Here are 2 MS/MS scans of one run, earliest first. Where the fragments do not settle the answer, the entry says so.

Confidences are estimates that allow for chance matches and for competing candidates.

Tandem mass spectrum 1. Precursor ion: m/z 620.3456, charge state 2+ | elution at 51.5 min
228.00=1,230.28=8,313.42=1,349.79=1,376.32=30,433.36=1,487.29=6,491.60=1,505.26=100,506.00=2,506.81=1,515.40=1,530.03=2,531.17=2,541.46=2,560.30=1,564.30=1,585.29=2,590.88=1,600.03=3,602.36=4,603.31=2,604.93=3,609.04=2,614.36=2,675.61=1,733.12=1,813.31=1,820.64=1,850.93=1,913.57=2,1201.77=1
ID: unknown

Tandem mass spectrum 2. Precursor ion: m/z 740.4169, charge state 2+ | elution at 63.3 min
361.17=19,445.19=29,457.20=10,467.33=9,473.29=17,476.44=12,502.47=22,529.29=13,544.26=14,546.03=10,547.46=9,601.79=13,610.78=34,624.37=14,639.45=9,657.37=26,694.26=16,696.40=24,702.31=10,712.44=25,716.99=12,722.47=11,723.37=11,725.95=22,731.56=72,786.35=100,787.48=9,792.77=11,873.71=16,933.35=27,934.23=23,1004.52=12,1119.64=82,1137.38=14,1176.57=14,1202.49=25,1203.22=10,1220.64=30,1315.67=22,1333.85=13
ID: unassigned

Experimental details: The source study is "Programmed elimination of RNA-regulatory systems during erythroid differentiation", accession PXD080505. Organisms in this study: Homo sapiens and Mus musculus. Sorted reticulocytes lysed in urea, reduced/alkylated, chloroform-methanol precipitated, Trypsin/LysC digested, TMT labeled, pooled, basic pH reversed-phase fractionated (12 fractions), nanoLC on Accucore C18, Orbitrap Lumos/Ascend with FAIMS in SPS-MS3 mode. The sample: material: sorted blood reticulocytes; method: TMT multiplexed, SPS-MS3 with FAIMS; fraction: BPRP fraction 06. Proteins were digested with trypsin. Dissociation method: CID. MS2 resolution: low (0.5 m/z tolerance).